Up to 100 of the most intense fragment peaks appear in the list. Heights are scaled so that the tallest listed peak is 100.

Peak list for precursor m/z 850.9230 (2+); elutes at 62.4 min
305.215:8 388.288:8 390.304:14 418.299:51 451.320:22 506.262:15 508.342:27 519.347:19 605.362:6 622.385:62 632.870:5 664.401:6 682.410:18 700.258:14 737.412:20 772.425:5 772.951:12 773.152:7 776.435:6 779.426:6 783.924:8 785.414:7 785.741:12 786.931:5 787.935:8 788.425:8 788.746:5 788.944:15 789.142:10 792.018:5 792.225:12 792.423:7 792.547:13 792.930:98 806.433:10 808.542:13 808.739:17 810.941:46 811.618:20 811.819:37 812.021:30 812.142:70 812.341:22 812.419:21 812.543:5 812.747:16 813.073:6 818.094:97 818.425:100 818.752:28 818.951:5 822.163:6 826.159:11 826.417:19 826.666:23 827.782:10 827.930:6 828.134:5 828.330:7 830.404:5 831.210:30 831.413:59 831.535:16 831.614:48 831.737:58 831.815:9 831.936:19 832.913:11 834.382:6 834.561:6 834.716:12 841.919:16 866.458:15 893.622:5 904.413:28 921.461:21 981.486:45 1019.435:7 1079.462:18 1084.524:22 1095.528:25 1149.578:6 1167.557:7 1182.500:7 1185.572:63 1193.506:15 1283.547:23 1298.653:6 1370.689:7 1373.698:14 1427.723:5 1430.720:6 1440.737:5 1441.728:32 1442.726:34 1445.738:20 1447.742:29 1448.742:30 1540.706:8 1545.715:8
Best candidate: [TMTpro]-ITYDS[Phospho]DNGK[TMTpro] 0.99
Mods: a TMTpro tag on the N-terminus, phosphorylation on S5 and a TMTpro tag on K9
Monoisotopic mass: 1699.8315 Da
Precursor error: -0.0 ppm
Species: Plasmodium falciparum
Observed mass: 1699.831 Da
Residues the ladder does not order: none
Interpreted peaks:
451.320  y1
508.342  y2
622.385  y3
737.412  y4
904.413  y5
1019.435  y6
1182.500  y7
1283.547  y8
418.299  b1
519.347  b2
682.410  b3
1079.462  b6
1193.506  b7
605.362  y3-NH3
806.433  y5-H3PO4
921.461  y6-H3PO4
1084.524  y7-H3PO4
1185.572  y8-H3PO4
664.401  b3-H2O
779.426  b4-H2O
866.458  b5-H3PO4
981.486  b6-H3PO4
1095.528  b7-H3PO4
390.304  a1
841.919  precursor-H2O(2+)
305.215  tag ion

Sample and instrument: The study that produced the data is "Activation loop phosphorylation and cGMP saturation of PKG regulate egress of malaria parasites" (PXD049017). The sample analysed here came from Plasmodium falciparum 3D7. The sample: strain: 3D7; material: schizonts; treatment: compound 2 for 2 h then washout for 15 min; extract: phosphopeptides (SMOAC TiO2 and Fe-NTA), high pH reversed-phase fraction; tmt mix: PKG-GFP control, pkg T695A and pkg T695E lines (rapamycin treated), 3 biological x 2 technical replicates; fraction: 4. Protease for the digest: trypsin. Precursors were fragmented using CID; instrument: Orbitrap Eclipse.